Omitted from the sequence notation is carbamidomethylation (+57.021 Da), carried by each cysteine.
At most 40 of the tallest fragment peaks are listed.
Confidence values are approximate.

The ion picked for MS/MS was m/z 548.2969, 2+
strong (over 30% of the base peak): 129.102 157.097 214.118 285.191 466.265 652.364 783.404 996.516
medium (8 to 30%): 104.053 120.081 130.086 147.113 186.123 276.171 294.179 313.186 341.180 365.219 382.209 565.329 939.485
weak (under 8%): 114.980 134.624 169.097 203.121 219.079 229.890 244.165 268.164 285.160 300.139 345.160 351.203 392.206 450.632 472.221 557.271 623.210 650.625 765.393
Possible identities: {"VGGVMSVTAFK": "firm, 99%"}
Modified residues: none; Elemental formula: C49H82N12O14S; Precursor error: -0.2 ppm; Bonds covered: 10 of 10; Protein match: Alpha-2-HS-glycoprotein 2 (ahsg2, A0A1S3R078); Residues: 120-130; Residues the ladder does not order: none
Annotated peaks: 147.11: y1 +K, 294.18: y2 +F, 365.22: y3 +A, 466.27: y4 +T, 565.33: y5 +V, 652.36: y6 +S, 783.40: y7 +M, 392.21: y7++, 939.49: y9 +GV, 996.52: y10 +G, 157.10: b2 +VG, 214.12: b3 +G, 313.19: b4 +V, 130.09: y1-NH3, 276.17: y2-H2O, 765.39: y7-H2O, 129.10: a2, 186.12: a3, 285.19: a4, 219.08: MS internal, 345.16: GGVM internal, 104.05: imm M, 120.08: imm F

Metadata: The sample derives from Salmo salar. Conditions of this sample: material: blood serum. Digestion of the proteins employed trypsin. Setup: Q Exactive, HCD.